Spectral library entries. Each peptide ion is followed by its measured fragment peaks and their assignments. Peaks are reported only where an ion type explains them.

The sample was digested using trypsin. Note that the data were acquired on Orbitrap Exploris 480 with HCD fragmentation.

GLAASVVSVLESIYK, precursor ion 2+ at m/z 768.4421
{1037.59, 999} y9
{171.11, 943} b2
{242.15, 928} b3
{938.52, 818} y8
{143.12, 798} a2
{510.29, 383} y4
{1223.69, 370} y11
{752.42, 354} y6
{129.10, 333} y1-H2O
{147.11, 332} y1
{159.08, 310} internal-AS
{136.08, 298} imm(Y)
{201.12, 298} internal-SI
{639.33, 257} y5
{310.18, 252} y2
{1136.65, 244} y10
{851.49, 228} y7
{130.09, 182} y1-NH3
{481.28, 176} b6-H2O
{1294.72, 171} y12
{240.13, 164} internal-ASV-H2O
{157.13, 162} internal-LA-CO
{185.13, 145} internal-LA
{313.19, 144} b4
{258.15, 139} internal-ASV
{400.22, 136} b5
{173.13, 123} internal-SI-CO
{243.13, 115} internal-LE
{382.21, 106} b5-H2O
Estimated probability: 90%

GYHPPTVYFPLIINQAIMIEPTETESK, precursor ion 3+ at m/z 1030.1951
{791.38, 999} y7
{1164.54, 619} y10
{920.42, 486} y8
{1033.50, 431} y9
{1062.50, 414} b9
{1277.63, 406} y11
{1272.64, 355} b11
{1385.73, 273} b12
{120.08, 265} imm(F)
{211.14, 251} internal-PL
{1348.67, 219} y12
{902.41, 211} y8-H2O
{580.28, 195} b10²⁺
{464.24, 184} y4
{243.11, 175} internal-NQ
{136.08, 172} imm(Y)
{183.15, 165} internal-PL-CO
{324.23, 158} internal-PLI
{636.82, 148} b11²⁺
{358.15, 143} b3
{173.13, 139} internal-TV-CO
{906.48, 134} b16²⁺
{314.15, 129} internal-NQA
{1498.81, 128} b13
{693.37, 126} b12²⁺
{427.23, 104} internal-INQA
{201.12, 102} internal-TV
{752.37, 101} b7
{773.37, 94} y7-H2O
{110.07, 94} imm(H)
{705.36, 93} internal-PPTVYF
{870.96, 87} b15²⁺
{356.19, 79} internal-INQ
{234.15, 77} y2
{593.28, 76} y5
{558.24, 72} internal-PTETE
{228.13, 72} internal-IN
{558.29, 72} internal-PPTVY
{340.14, 71} b3-H2O
{1590.77, 70} y14
{217.14, 63} internal-IM-CO
{245.13, 61} internal-IM
{1357.73, 61} a12
{328.15, 54} internal-EPT
{897.97, 52} b16-NH3²⁺
{129.10, 52} y1-H2O
{410.20, 52} internal-VYF
{1244.65, 51} a11
Estimated probability: 99%

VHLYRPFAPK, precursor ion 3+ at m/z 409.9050
{110.07, 999} imm(H)
{376.88, 797} y9³⁺
{244.17, 646} y2
{237.13, 638} b2
{496.29, 521} y8²⁺
{129.10, 433} y1-H2O
{147.11, 293} y1
{209.14, 254} a2
{223.16, 232} internal-HL-CO
{251.15, 211} internal-HL
{226.16, 207} y2-H2O
{878.49, 207} y7
{564.82, 191} y9²⁺
{130.09, 179} y1-NH3
{120.08, 176} imm(F)
{492.77, 155} b8²⁺
{457.26, 152} b7²⁺
{439.75, 147} y7²⁺
{350.22, 122} b3
{433.26, 117} internal-LYR
{991.57, 111} y8
{559.33, 107} y5
{315.20, 77} y3
{227.14, 58} y2-NH3
Estimated probability: 99%